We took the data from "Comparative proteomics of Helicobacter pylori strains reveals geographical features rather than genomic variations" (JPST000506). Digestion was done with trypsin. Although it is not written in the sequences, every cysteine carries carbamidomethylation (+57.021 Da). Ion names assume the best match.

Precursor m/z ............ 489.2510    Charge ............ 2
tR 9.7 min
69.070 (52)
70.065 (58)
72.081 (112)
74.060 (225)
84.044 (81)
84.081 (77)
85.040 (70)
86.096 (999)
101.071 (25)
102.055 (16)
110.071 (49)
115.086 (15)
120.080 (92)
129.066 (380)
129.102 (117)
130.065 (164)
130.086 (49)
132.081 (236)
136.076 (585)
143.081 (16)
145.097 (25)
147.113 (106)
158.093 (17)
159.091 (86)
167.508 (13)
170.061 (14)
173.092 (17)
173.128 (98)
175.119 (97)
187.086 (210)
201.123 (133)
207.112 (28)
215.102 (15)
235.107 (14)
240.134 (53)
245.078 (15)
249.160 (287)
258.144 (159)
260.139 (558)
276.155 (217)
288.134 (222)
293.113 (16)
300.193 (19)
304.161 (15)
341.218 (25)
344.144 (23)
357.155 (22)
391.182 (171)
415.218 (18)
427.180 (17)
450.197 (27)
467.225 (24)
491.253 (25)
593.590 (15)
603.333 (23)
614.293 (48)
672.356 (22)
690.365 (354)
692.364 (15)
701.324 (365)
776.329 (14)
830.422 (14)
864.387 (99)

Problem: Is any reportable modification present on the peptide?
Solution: Negative.

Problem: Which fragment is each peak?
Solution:
- y1, 147.113
- y2, 276.155
- y3, 391.182
- y5, 603.333
- y6, 690.365
- b2, 288.134
- y1-H2O, 129.102
- y1-NH3, 130.086
- y2-H2O, 258.144
- y6-H2O, 672.356
- b3-H2O, 357.155
- a1, 74.060
- a2, 260.139
- internal-SI-CO, 173.128
- internal-SI, 201.123
- internal-VD, 215.102
- internal-DE, 245.078
- internal-SIV, 300.193
- internal-VDE, 344.144
- internal-SIVD, 415.218
- immonium V, 72.081
- immonium E-H2O, 84.044
- immonium K-NH3, 84.081
- immonium L/I, 86.096
- immonium E, 102.055
- immonium W, 159.091

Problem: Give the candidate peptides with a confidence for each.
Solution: TWSIVDEK [confident, 99%]
Likely co-fragmented peptide: IYSFYER, 2+, precursor 489.24. Ions: y1 175.119, y2 304.161, y3 467.225, y4 614.293, y5 701.324, y6 864.387